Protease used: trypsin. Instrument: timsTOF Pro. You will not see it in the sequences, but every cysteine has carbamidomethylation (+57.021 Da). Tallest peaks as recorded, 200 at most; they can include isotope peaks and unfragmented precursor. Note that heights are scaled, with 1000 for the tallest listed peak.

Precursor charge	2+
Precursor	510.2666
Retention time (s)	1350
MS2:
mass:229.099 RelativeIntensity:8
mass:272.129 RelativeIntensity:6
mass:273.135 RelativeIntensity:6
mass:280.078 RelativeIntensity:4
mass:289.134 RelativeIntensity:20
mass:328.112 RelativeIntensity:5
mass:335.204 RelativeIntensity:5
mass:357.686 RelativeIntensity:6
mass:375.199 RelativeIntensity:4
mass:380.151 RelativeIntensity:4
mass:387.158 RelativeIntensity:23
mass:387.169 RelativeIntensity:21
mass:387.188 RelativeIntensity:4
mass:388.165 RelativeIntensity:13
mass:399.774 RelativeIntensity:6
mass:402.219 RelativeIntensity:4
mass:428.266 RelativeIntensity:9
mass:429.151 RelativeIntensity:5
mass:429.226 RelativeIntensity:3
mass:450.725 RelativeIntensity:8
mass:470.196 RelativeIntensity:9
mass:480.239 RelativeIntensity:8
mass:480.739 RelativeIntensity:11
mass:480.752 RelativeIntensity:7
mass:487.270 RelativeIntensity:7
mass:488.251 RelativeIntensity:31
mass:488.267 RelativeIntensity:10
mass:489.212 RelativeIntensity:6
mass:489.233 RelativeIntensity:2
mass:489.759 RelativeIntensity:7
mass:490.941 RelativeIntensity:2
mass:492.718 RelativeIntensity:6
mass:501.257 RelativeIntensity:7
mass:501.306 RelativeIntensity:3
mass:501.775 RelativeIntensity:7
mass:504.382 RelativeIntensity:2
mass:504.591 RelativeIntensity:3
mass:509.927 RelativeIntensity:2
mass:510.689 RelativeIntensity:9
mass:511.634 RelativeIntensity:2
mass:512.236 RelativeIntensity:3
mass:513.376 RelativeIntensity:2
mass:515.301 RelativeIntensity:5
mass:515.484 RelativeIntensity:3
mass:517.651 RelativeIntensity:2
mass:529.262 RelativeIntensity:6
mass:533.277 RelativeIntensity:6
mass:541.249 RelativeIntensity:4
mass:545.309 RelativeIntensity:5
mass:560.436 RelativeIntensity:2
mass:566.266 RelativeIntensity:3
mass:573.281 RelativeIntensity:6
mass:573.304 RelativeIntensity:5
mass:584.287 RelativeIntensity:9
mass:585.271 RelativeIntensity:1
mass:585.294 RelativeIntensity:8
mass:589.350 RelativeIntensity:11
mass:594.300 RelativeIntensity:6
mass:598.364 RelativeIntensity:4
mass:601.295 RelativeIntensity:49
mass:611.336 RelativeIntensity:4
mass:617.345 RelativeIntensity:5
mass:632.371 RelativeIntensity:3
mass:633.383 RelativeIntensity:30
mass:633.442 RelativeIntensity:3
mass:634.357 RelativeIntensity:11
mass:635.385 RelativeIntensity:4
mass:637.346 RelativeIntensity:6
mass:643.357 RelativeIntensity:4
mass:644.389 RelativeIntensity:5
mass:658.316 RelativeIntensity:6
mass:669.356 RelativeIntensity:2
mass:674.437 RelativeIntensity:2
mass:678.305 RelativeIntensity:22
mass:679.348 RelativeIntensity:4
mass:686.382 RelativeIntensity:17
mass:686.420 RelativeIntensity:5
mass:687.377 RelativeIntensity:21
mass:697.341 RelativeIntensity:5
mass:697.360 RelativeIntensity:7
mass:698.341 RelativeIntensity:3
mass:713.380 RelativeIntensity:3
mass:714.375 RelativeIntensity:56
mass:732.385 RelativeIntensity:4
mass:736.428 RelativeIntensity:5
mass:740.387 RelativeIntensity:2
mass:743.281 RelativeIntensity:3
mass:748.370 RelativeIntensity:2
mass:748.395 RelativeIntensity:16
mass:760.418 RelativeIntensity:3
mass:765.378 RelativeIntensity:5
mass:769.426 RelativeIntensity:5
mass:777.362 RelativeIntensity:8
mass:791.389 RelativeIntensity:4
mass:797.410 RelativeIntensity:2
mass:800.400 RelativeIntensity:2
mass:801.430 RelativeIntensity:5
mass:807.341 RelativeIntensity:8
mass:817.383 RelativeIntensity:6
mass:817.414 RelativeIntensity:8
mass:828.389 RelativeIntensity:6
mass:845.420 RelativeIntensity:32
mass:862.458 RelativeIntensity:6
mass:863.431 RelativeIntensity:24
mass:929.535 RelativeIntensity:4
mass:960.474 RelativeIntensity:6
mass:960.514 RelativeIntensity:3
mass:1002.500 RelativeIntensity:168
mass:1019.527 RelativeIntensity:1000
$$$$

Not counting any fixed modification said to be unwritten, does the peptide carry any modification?
None.

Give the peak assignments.
633.383  y_5
748.395  y_6 +D
863.431  y_7 +D
387.158  b_3 +RDD
601.295  b_5 +TI
714.375  b_6 +L
357.686  b_6++
845.420  b_7 +M
289.134  y_2-NH3
402.219  y_3-NH3
515.301  y_4-NH3
470.196  b_4-H2O
697.360  b_6-NH3
828.389  b_7-NH3
573.304  a_5
686.382  a_6
501.257  parent-H2O++
1019.527  parent

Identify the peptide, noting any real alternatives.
{"RDDTILMR": "99%"}

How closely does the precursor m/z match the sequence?
Taking 510.2688 as the calculated m/z, the error equals -4.2 ppm.

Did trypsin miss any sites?
The peptide has 1, after R1.

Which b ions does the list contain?
b3, b5, b6 and b7.